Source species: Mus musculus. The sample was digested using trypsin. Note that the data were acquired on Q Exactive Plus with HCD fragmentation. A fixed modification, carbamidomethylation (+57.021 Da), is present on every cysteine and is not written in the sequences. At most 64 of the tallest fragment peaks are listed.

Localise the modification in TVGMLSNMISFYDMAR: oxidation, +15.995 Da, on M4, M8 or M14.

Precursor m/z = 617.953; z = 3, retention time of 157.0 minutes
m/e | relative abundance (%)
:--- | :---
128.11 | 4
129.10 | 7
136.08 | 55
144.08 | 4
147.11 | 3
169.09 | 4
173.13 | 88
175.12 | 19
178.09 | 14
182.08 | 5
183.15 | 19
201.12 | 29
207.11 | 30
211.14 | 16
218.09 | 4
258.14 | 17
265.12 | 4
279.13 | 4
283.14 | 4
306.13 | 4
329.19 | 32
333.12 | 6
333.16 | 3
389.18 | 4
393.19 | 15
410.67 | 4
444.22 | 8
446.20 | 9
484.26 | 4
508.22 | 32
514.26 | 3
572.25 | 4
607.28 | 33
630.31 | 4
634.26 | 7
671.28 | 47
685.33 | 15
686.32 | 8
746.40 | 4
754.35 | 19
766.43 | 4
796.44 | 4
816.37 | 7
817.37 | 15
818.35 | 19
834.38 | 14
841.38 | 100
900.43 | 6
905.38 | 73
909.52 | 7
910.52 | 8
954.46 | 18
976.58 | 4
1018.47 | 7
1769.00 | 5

The modified residue is M14: TVGMLSNMISFYDM(ox)AR. y4 at 508.22, y5 at 671.28 and y7 at 905.38 can be matched with the modification on M14, but not with it on M8. Supporting ion data: y4 at 508.22, y5 at 671.28 and y7 at 905.38. Fit: M14, not M4.

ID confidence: almost certain, 99%
Annotation: 175.12 is y1; 393.19 is y3; 508.22 is y4; 671.28 is y5; 818.35 is y6; 905.38 is y7; 1018.47 is y8; 201.12 is b2; 258.14 is b3; 389.18 is b4; 834.38 is b8; 329.19 is y3-CH4SO; 444.22 is y4-CH4SO; 607.28 is y5-CH4SO; 754.35 is y6-CH4SO; 841.38 is y7-CH4SO; 954.46 is y8-CH4SO; 484.26 is b5-H2O; 685.33 is b7-H2O; 686.32 is b7-NH3; 816.37 is b8-H2O; 817.37 is b8-NH3; 173.13 is a2; 333.12 is internal-SNM; 446.20 is internal-MLSN; 136.08 is immonium Y